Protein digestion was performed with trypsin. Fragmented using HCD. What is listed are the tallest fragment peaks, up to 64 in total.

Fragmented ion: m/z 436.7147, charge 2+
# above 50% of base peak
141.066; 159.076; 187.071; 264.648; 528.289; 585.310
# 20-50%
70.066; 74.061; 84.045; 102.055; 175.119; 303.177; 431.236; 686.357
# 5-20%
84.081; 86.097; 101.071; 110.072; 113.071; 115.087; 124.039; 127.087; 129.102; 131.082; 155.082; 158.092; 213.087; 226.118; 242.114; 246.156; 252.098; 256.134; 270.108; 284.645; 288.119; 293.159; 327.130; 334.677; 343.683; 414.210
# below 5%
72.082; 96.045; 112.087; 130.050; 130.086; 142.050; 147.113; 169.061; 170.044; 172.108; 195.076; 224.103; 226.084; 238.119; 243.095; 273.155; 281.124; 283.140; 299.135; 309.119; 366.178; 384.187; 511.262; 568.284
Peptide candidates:
* GETGPQGAR, probability 0.99
Modified residues: none
Theoretical neutral mass: 871.4148 Da
Neutral mass: 871.415 Da
Labelled peaks: 175.119 [y1] | 246.156 [y2] | 303.177 [y3] | 431.236 [y4] | 528.289 [y5] | 264.648 [y5(2+)] | 585.310 [y6] | 293.159 [y6(2+)] | 686.357 [y7] | 343.683 [y7(2+)] | 187.071 [b2] | 288.119 [b3] | 158.092 [y1-NH3] | 414.210 [y4-NH3] | 511.262 [y5-NH3] | 256.134 [y5-NH3(2+)] | 568.284 [y6-NH3] | 284.645 [y6-NH3(2+)] | 334.677 [y7-H2O(2+)] | 169.061 [b2-H2O] | 270.108 [b3-H2O] | 327.130 [b4-H2O] | 159.076 [a2] | 127.087 [internal-GP-CO] | 155.082 [internal-GP] | 226.118 [internal-PQ] | 283.140 [internal-GPQ] | 384.187 [internal-TGPQ] | 70.066 [imm(P)] | 74.061 [imm(T)] | 84.045 [imm(E-H2O)] | 101.071 [imm(Q)] | 102.055 [imm(E)] | 112.087 [imm(R-NH3)]